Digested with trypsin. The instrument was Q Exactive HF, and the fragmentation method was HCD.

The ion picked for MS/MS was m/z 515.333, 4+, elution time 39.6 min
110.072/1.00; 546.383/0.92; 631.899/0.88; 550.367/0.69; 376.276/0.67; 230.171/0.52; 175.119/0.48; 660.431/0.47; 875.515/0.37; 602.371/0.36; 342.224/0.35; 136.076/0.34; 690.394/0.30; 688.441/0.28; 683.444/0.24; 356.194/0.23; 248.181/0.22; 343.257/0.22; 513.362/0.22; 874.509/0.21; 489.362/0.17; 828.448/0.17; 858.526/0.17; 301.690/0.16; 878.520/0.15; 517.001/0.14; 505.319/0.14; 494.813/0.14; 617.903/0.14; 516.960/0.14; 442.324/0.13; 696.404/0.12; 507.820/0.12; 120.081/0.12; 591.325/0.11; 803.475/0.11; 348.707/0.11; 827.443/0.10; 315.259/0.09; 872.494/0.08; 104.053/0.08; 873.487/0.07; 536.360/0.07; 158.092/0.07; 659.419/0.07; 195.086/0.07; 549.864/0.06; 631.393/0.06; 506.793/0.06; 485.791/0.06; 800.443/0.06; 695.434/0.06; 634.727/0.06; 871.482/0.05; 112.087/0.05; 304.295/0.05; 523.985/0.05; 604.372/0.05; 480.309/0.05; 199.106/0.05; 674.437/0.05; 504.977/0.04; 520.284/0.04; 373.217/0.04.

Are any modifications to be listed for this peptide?
Yes. To report: a TMT 6/10/11-plex tag on the N-terminus, a TMT 6/10/11-plex tag on K1 and a TMT 6/10/11-plex tag on K13.

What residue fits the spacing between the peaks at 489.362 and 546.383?
A difference of 57.021 is observed; it matches glycine (G), residue mass 57.021.

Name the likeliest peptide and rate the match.
(tmt)-K(tmt)LGLGTAYIHGIK(tmt)
How sure: 98%

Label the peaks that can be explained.
y1 +K(tmt) = 376.276, y2 +I = 489.362, y3 +G = 546.383, y4 +H = 683.444, y4²⁺ = 342.224, b7²⁺ = 550.367, b8²⁺ +Y = 631.899, b9²⁺ +I = 688.441, b11³⁺ +HG = 523.985, int(HG) = 195.086, imm(H) = 110.072, imm(Y) = 136.076, tag ion = 230.171

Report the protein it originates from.
Dolichol-phosphate mannosyltransferase subunit 1 (rCG_32280, A6JXN6), residues 95 to 107; the same sequence is also encoded elsewhere (other genes: 1).

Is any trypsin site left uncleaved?
The number of missed sites is 1: after K1.

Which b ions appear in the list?
b7, b8, b9 and b11.